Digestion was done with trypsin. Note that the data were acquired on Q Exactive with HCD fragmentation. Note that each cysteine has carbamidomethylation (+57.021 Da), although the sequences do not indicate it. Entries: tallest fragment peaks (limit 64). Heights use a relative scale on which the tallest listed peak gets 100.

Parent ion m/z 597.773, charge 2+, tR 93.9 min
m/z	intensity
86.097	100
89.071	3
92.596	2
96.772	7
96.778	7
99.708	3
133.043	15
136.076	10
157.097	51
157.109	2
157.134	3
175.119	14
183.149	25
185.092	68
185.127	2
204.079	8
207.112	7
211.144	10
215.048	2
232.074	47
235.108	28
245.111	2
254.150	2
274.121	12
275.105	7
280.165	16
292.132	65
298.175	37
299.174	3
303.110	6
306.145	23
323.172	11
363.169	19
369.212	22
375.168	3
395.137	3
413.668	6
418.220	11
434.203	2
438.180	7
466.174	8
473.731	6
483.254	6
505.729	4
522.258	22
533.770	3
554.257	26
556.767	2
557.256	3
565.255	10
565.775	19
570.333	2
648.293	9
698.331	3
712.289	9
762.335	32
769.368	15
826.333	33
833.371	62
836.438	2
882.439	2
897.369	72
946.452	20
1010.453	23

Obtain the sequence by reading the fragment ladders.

Taking the precursor at m/z 597.773 with its charge of 2+, we get a neutral mass of 1193.531 Da.

y series, read from the C-terminus, beginning at water plus a proton (19.018):
y1 175.119: +156.101 = R
y3 418.220: +243.101 = a gap that fits D + Q, or E + N, or G + W (order open)
y4 565.255: +147.035 = M(+15.99)
y5 712.289: +147.034 = M(+15.99)
y6 826.333: +114.044 = N
y7 897.369: +71.036 = A
y8 1010.453: +113.084 = L/I
Gap from the last y ion to MH+: 184.09 = a gap that fits P + S (order open)

Start at 1.007 (a proton) and follow the b series from the N-terminus:
b2 185.092: +184.085 = a gap that fits P + S (order open)
b3 298.175: +113.083 = L/I
b4 369.212: +71.037 = A
b5 483.254: +114.042 = N

Combined: [184.085 Da]LANM[Oxidation]M[Oxidation][243.101 Da]R. These steps give only the mass of each gap. Mass does not tell L from I, so L stands for either.

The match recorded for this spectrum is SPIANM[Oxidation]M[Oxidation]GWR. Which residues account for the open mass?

SP accounts for the 184.085 gap (calc. 184.085).
GW accounts for the 243.101 gap (calc. 243.101).
The whole peptide comes to 1193.532 Da, against 1193.531 measured.

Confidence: 99%
Peaks accounted for:
m/z 86.097: imm. L/I
m/z 157.097: a2
m/z 157.109: y1-H2O
m/z 157.134: int(IA-CO)
m/z 175.119: y1
m/z 183.149: int(PI-CO)
m/z 185.092: b2
m/z 185.127: int(IA)
m/z 211.144: int(PI)
m/z 280.165: b3-H2O
m/z 298.175: b3
m/z 369.212: b4
m/z 413.668: y6++
m/z 418.220: y3
m/z 473.731: y8-CH4SO++
m/z 483.254: b5
m/z 505.729: y8++
m/z 522.258: y9-CH4SO++
m/z 554.257: y9++
m/z 565.255: y4
m/z 565.775: precursor-CH4SO++
m/z 648.293: y5-CH4SO
m/z 712.289: y5
m/z 762.335: y6-CH4SO
m/z 826.333: y6
m/z 833.371: y7-CH4SO
m/z 897.369: y7
m/z 946.452: y8-CH4SO
m/z 1010.453: y8